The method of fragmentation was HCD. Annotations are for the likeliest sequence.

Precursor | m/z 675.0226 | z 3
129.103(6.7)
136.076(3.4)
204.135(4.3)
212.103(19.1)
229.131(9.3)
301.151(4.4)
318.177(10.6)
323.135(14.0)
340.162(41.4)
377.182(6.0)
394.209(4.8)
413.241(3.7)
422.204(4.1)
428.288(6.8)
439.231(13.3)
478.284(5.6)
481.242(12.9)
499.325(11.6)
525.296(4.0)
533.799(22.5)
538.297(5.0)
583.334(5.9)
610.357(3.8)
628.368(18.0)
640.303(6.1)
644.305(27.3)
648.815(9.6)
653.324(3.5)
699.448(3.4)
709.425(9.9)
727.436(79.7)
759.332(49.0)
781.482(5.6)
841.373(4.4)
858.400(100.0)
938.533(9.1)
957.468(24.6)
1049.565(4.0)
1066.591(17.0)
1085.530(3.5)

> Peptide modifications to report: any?
No, none to report.

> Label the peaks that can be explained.
204.135 y(2)
318.177 y(3)
481.242 y(4)
644.305 y(5)
759.332 y(6)
858.400 y(7)
957.468 y(8)
1085.530 y(9)
648.815 y(11)^2
428.288 b(4)
499.325 b(5)
628.368 b(6)
727.436 b(7)
938.533 b(9)
1066.591 b(10)
533.799 b(10)^2
583.334 b(11)^2
129.103 y(1)-18
301.151 y(3)-17
841.373 y(7)-17
640.303 y(11)-17^2
610.357 b(6)-18
709.425 b(7)-18
1049.565 b(10)-17
212.103 internal PN
340.162 internal PNQ
413.241 internal VLAE
439.231 internal VPNQ
538.297 internal PNQVV
653.324 internal PNQVVD
136.076 immonium Y

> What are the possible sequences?
1. KSVLAEVPNQVVDYYNGK (confidence 99%)

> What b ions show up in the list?
b4, b5, b6, b7, b9, b10 and b11.